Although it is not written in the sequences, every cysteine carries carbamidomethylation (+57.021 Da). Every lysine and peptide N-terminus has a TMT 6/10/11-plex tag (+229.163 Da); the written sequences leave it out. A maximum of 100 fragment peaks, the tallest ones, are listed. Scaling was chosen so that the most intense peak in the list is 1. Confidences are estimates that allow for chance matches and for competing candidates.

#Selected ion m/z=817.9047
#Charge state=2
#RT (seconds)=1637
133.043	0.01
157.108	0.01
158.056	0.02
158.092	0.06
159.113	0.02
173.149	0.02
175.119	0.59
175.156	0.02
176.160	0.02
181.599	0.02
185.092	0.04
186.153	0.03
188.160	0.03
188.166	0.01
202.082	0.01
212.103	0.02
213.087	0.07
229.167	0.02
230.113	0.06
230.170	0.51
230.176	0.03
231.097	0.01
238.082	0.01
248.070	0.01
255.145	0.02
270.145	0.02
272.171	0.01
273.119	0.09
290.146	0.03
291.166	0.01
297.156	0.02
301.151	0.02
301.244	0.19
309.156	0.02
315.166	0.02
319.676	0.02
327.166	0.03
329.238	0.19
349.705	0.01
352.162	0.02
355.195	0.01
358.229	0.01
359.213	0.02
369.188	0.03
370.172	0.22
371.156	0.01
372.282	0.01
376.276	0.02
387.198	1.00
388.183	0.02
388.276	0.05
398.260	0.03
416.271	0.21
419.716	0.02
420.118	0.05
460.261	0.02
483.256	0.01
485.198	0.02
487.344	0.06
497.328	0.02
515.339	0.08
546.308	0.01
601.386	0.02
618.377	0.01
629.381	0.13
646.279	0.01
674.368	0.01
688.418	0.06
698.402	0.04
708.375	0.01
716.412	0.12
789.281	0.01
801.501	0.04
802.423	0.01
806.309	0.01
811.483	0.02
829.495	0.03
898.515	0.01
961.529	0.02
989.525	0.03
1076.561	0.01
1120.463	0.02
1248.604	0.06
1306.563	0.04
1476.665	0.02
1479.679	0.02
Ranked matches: {"VSVNSLCSGDPDR": "near certain, 99%"}
Mods: only the fixed ones
Formula: C63[13C]4H112N19[15N]O25S
Monoisotopic mass: 1633.7933 Da
Mass error: +1.0 ppm
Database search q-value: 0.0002
Protein's organism: Rattus norvegicus
Matched peaks: 133.043 = imm(C(cam)), 157.108 = y1-H2O, 158.092 = y1-NH3, 175.119 = y1, 185.092 = DP-CO internal, 202.082 = NS internal, 213.087 = DP internal, 230.170 = whole tag, 248.070 = CS internal, 273.119 = y2-NH3, 290.146 = y2, 297.156 = NSL-H2O internal, 301.151 = SVN internal, 301.244 = a1, 315.166 = NSL internal, 329.238 = b1, 369.188 = y3-H2O, 370.172 = y3-NH3, 387.198 = y3, 388.183 = SVNS internal, 388.276 = a2, 398.260 = b2-H2O, 416.271 = b2, 420.118 = CSGD internal, 485.198 = y4-NH3, 487.344 = a3, 497.328 = b3-H2O, 515.339 = b3, 601.386 = a4, 629.381 = b4, 646.279 = y6, 688.418 = a5, 698.402 = b5-H2O, 716.412 = b5, 789.281 = y7-NH3, 801.501 = a6, 806.309 = y7, 811.483 = b6-H2O, 829.495 = b6, 961.529 = a7, 989.525 = b7, 1076.561 = b8, 1120.463 = y10, 1248.604 = b10, 1306.563 = y12

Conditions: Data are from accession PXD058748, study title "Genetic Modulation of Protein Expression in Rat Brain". Source species: Rattus norvegicus. Recorded for this sample: material: whole brain. The protease here was trypsin. Mass spectrometer Orbitrap Fusion, fragmentation HCD.